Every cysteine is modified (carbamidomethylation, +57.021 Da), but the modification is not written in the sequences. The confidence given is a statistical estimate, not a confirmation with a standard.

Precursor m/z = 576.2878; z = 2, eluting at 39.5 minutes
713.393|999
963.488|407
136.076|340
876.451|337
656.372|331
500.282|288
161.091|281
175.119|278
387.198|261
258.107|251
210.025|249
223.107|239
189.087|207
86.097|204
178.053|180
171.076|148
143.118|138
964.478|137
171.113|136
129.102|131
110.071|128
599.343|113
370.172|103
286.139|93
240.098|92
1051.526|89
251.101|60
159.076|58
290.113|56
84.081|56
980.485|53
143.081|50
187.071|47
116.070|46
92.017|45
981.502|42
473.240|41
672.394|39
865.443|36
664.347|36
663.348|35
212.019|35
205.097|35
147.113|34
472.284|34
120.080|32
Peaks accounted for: 86.097 -> L/I immonium, 136.076 -> Y immonium, 161.091 -> a_2, 171.076 -> b_2-H2O, 175.119 -> y_1, 189.087 -> b_2, 223.107 -> SY-CO internal, 251.101 -> SY internal, 258.107 -> b_3-H2O, 370.172 -> y_3-NH3, 387.198 -> y_3, 473.240 -> y_9-H2O++, 500.282 -> y_4, 656.372 -> y_6, 713.393 -> y_7, 876.451 -> y_8, 963.488 -> y_9
Interpretation: TSSYGGVLPDR (high)
Mods: none | Elemental formula: C49H78N14O18 | Calculated monoisotopic mass: 1150.5619 Da | Matched intensity: 68% | Species: Amycolatopsis mediterranei | Precursor neutral mass: 1150.561 Da | Order not fixed by the main ion series: T1-S2, G6-V7, P9-D10

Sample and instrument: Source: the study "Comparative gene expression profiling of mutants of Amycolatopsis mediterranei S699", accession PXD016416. Sample origin: Amycolatopsis mediterranei S699. Sample details: material: cells. Proteolysis was carried out with trypsin. Data were collected on Q Exactive.